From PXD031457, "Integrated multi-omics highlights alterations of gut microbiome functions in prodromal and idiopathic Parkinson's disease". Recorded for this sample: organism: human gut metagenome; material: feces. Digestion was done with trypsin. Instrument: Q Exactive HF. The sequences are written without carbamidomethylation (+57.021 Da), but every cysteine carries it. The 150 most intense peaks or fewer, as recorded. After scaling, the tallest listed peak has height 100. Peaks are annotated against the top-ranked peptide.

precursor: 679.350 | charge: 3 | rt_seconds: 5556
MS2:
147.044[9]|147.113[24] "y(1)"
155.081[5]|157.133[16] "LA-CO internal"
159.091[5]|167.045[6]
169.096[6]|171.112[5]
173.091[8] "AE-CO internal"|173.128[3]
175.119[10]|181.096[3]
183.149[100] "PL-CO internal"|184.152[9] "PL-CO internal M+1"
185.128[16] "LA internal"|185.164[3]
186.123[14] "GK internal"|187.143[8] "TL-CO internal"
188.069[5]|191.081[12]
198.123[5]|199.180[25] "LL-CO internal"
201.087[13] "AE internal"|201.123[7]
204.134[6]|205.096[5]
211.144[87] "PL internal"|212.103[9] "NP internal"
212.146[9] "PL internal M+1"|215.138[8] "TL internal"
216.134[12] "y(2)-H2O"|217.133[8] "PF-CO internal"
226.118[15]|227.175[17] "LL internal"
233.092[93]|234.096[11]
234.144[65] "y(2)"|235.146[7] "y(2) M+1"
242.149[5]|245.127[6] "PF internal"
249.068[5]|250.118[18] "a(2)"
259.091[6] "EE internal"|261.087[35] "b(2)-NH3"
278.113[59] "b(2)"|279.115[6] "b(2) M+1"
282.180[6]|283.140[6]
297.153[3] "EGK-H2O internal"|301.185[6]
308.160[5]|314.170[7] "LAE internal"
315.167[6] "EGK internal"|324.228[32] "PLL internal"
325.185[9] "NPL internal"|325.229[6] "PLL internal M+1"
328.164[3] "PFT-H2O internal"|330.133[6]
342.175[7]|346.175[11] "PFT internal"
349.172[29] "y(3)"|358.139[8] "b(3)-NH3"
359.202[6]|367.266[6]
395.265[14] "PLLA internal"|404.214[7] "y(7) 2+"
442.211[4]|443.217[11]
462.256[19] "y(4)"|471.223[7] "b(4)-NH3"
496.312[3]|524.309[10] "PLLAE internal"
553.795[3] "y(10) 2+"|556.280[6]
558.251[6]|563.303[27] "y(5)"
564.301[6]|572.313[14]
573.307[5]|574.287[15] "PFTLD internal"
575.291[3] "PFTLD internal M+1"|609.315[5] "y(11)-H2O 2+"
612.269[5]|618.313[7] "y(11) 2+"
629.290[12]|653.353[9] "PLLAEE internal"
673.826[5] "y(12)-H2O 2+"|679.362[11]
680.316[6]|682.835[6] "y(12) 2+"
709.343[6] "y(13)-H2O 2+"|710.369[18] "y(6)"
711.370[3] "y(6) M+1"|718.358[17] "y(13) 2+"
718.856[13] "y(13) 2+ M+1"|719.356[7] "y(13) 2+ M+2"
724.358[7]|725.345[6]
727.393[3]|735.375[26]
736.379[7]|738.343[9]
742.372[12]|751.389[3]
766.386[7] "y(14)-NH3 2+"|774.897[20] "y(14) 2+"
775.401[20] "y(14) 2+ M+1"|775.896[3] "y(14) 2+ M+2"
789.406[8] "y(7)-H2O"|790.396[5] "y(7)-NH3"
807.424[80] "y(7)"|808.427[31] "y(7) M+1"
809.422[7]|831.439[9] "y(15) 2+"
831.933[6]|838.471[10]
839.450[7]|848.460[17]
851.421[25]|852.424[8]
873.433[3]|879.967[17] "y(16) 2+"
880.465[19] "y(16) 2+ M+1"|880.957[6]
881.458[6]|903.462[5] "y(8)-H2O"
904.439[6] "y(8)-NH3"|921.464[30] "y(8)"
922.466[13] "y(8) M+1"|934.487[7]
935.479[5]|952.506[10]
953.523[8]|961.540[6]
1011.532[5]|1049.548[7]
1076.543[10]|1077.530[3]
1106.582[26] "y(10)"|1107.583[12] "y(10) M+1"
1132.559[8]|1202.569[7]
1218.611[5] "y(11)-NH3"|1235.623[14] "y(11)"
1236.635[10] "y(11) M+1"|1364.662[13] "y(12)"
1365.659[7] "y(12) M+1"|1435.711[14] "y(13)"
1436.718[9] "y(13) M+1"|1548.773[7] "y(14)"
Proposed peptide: YNPLLAEEGKNPFTLDSK - almost certain, 99%
Modified residues: none
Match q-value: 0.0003
Residues the ladder does not order: Y1-N2, G9-K10